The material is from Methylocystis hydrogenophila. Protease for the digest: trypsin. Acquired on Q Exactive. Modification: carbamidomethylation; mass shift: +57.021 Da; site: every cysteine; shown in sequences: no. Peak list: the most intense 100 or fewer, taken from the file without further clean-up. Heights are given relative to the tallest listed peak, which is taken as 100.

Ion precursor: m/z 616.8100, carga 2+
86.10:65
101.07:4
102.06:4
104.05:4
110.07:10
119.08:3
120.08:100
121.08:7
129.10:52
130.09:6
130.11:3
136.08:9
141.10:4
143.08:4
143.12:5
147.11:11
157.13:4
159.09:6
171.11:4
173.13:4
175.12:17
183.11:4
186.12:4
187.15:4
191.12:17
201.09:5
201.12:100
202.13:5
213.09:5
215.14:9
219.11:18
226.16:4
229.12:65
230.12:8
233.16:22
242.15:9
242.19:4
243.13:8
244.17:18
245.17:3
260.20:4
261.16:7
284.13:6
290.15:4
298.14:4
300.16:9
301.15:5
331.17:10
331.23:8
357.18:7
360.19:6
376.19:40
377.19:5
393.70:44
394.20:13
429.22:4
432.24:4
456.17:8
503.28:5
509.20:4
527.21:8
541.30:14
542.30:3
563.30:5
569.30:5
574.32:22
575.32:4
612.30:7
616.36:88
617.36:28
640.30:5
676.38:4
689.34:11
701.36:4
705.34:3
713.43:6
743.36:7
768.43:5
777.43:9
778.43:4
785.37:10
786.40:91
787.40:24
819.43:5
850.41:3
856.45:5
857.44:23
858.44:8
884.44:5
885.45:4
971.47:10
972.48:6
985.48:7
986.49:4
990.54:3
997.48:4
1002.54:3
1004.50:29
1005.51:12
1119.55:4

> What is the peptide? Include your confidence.
* DIFAPDAGDALK, 0.99

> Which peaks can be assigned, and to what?
86.10 = imm L/I; 120.08 = imm F; 121.08 = imm F iso1; 129.10 = y1-H2O; 130.09 = y1-NH3; 130.11 = y1-H2O iso1; 147.11 = y1; 191.12 = int FA-CO; 201.12 = a2; 202.13 = a2 iso1; 213.09 = int PD; 219.11 = int FA; 229.12 = b2; 233.16 = int IF-CO; 242.19 = y2-H2O; 260.20 = y2; 261.16 = int IF; 284.13 = int APD; 300.16 = int DAL; 331.23 = y3; 357.18 = int GDAL; 376.19 = b3; 377.19 = b3 iso1; 393.70 = y8^2; 394.20 = y8^2 iso1; 429.22 = y9^2; 456.17 = int PDAGD; 503.28 = y5; 527.21 = int PDAGDA; 574.32 = y6; 575.32 = y6 iso1; 689.34 = y7; 786.40 = y8; 787.40 = y8 iso1; 857.44 = y9; 858.44 = y9 iso1; 1004.50 = y10; 1005.51 = y10 iso1

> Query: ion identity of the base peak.
m/z 120.08 is labelled imm F, which refers to the immonium ion of phenylalanine.